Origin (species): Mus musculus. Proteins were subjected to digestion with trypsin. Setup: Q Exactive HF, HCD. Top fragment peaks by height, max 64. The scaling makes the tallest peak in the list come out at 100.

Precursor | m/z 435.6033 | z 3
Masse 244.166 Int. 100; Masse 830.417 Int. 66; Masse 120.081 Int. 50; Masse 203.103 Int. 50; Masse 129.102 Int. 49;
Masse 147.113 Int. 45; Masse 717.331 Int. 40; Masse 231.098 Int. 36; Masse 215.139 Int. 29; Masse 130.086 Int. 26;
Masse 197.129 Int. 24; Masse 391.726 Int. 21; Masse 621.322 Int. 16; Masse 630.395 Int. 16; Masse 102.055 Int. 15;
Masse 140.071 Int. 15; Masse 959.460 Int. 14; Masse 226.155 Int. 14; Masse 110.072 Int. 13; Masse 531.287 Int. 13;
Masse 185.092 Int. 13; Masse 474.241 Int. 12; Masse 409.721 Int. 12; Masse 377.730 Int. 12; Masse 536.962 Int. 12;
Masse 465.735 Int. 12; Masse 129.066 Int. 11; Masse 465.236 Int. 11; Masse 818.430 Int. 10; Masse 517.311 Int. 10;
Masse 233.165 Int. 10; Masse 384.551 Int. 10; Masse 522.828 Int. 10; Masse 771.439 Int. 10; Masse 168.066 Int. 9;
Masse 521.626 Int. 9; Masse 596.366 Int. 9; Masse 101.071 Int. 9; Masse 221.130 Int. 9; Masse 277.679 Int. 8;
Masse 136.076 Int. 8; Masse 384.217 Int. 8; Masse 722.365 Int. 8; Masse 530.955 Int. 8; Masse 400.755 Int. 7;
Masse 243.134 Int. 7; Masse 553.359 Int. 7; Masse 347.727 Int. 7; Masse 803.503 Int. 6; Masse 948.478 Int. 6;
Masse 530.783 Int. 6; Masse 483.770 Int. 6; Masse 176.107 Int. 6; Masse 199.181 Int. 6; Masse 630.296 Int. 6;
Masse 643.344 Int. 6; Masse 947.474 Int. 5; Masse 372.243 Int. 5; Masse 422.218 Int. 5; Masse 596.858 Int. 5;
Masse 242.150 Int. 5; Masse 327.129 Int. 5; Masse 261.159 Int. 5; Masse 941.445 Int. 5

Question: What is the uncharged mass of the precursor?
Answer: A neutral mass of 1303.788 Da follows from (m/z − 1.00728) × 3.

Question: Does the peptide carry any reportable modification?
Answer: No.

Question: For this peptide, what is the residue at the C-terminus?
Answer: Lysine, symbol K.

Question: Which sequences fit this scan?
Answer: LFLQHIHRLK (0.98)

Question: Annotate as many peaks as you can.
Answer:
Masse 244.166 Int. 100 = none; Masse 830.417 Int. 66 = none; Masse 120.081 Int. 50 = immonium F; Masse 203.103 Int. 50 = none; Masse 129.102 Int. 49 = y1-H2O;
Masse 147.113 Int. 45 = y1; Masse 717.331 Int. 40 = none; Masse 231.098 Int. 36 = none; Masse 215.139 Int. 29 = none; Masse 130.086 Int. 26 = y1-NH3;
Masse 197.129 Int. 24 = none; Masse 391.726 Int. 21 = none; Masse 621.322 Int. 16 = none; Masse 630.395 Int. 16 = none; Masse 102.055 Int. 15 = none;
Masse 140.071 Int. 15 = none; Masse 959.460 Int. 14 = none; Masse 226.155 Int. 14 = none; Masse 110.072 Int. 13 = immonium H; Masse 531.287 Int. 13 = none;
Masse 185.092 Int. 13 = none; Masse 474.241 Int. 12 = none; Masse 409.721 Int. 12 = none; Masse 377.730 Int. 12 = none; Masse 536.962 Int. 12 = none;
Masse 465.735 Int. 12 = none; Masse 129.066 Int. 11 = none; Masse 465.236 Int. 11 = none; Masse 818.430 Int. 10 = none; Masse 517.311 Int. 10 = none;
Masse 233.165 Int. 10 = a2; Masse 384.551 Int. 10 = none; Masse 522.828 Int. 10 = y8 2+; Masse 771.439 Int. 10 = none; Masse 168.066 Int. 9 = none;
Masse 521.626 Int. 9 = none; Masse 596.366 Int. 9 = y9 2+; Masse 101.071 Int. 9 = immonium Q; Masse 221.130 Int. 9 = none; Masse 277.679 Int. 8 = none;
Masse 136.076 Int. 8 = none; Masse 384.217 Int. 8 = none; Masse 722.365 Int. 8 = none; Masse 530.955 Int. 8 = none; Masse 400.755 Int. 7 = none;
Masse 243.134 Int. 7 = none; Masse 553.359 Int. 7 = y4; Masse 347.727 Int. 7 = none; Masse 803.503 Int. 6 = y6; Masse 948.478 Int. 6 = none;
Masse 530.783 Int. 6 = none; Masse 483.770 Int. 6 = none; Masse 176.107 Int. 6 = none; Masse 199.181 Int. 6 = none; Masse 630.296 Int. 6 = none;
Masse 643.344 Int. 6 = none; Masse 947.474 Int. 5 = none; Masse 372.243 Int. 5 = none; Masse 422.218 Int. 5 = none; Masse 596.858 Int. 5 = none;
Masse 242.150 Int. 5 = none; Masse 327.129 Int. 5 = none; Masse 261.159 Int. 5 = b2; Masse 941.445 Int. 5 = none

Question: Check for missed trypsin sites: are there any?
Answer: 1 found, after R8.